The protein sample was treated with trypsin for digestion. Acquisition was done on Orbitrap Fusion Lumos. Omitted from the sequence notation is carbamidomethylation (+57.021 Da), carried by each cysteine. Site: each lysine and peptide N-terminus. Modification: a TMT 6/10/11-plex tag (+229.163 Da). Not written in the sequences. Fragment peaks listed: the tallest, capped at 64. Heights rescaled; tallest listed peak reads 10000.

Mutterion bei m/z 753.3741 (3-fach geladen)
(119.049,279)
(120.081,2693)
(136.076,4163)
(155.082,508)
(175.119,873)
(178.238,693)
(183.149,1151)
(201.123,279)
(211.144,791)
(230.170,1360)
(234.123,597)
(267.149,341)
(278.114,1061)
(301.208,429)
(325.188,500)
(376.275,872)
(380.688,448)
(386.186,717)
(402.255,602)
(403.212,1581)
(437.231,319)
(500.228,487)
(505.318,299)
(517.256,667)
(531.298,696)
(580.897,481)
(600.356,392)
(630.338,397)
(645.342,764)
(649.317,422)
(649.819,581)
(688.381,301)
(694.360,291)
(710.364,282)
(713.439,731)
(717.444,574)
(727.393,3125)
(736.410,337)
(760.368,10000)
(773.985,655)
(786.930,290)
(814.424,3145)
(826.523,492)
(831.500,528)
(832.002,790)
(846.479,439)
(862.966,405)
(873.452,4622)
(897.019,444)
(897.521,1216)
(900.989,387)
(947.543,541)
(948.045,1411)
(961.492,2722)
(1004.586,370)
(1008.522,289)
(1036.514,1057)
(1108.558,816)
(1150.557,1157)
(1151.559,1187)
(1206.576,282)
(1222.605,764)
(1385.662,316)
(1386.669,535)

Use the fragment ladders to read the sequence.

Precursor neutral mass is 2257.100 Da (m/z 753.3741, charge state 3+).

y ions in order from the C-terminus, measured from water plus a proton (19.018):
y1 175.119: +156.101 = R
y3 403.212: +228.093 = a gap that could be D + L/I, or E + V, or M + P, or N + N
y4 517.256: +114.044 = N
y5 630.338: +113.082 = L/I
y6 727.393: +97.055 = P
y7 814.424: +87.031 = S
y8 961.492: +147.068 = F
y9 1108.558: +147.066 = F
y10 1222.605: +114.047 = N
y11 1385.662: +163.057 = Y
Spacing between the final y ion and MH+: 872.45 = a gap (residues unknown)

Series: b; read from: N-terminus; start: a proton (1.007):
b1 301.208: +300.201 = A with the terminal +229.16
b2 402.255: +101.047 = T
b3 531.298: +129.043 = E
b4 645.342: +114.044 = N
b5 760.368: +115.026 = D
b6 873.452: +113.084 = L/I
b7 1036.514: +163.062 = Y
b8 1150.557: +114.043 = N

Partial sequence: ATENDLYNFFSPLN(228.093 Da)R. Leu and Ile weigh the same, so both are written L.

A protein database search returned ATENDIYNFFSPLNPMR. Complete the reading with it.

Gap 228.093 -> PM (228.093)
The whole peptide comes to 2257.104 Da, against 2257.100 measured.

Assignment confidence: confident, 99%
Peaks accounted for: 120.081 = imm(F) | 136.076 = imm(Y) | 175.119 = y1 | 183.149 = internal-PL-CO | 211.144 = internal-PL | 230.170 = tag ion | 278.114 = internal-YN | 301.208 = b1 | 325.188 = internal-PLN | 386.186 = y3-NH3 | 402.255 = b2 | 403.212 = y3 | 500.228 = y4-NH3 | 517.256 = y4 | 531.298 = b3 | 630.338 = y5 | 645.342 = b4 | 710.364 = y6-NH3 | 727.393 = y6 | 760.368 = b5 | 814.424 = y7 | 873.452 = b6 | 961.492 = y8 | 1008.522 = a7 | 1036.514 = b7 | 1108.558 = y9 | 1150.557 = b8 | 1151.559 = b8 iso1 | 1222.605 = y10 | 1385.662 = y11